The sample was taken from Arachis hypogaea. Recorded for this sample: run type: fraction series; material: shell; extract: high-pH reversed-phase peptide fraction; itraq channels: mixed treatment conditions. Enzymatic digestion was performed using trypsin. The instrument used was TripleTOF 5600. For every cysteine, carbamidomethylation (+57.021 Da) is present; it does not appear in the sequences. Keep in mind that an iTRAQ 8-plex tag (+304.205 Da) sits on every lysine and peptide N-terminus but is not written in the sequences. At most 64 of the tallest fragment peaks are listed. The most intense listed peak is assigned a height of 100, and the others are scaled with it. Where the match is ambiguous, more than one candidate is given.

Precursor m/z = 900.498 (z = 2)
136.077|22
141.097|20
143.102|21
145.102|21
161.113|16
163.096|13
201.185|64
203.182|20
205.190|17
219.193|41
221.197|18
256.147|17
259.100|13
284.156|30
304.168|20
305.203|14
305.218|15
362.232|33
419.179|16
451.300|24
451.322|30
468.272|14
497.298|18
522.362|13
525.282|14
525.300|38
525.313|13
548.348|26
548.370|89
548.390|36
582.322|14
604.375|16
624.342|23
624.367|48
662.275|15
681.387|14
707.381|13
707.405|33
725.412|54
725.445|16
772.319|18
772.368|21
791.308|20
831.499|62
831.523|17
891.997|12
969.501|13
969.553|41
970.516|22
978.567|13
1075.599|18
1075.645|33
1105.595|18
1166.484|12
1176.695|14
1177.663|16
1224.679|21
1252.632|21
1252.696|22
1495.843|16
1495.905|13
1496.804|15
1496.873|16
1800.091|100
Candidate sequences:
#1 GYVTPFPWPK - 99%
Mods: only the fixed ones
Elemental formula: C75[13C]14H130N18[15N]2O19
Theoretical neutral mass: 1799.0232 Da
Order not fixed by the main ion series: P7-W8
Annotation: 136.077 is imm. Y, 305.218 is cleaved tag, 362.232 is b(1), 451.322 is y(1), 497.298 is a(2), 525.300 is b(2), 548.370 is y(2), 624.367 is b(3), 707.405 is b(4)-H2O, 725.412 is b(4), 831.499 is y(4), 891.997 is precursor-NH3++, 969.553 is b(6), 978.567 is y(5), 1075.645 is y(6), 1176.695 is y(7), 1224.679 is a(8), 1252.696 is b(8)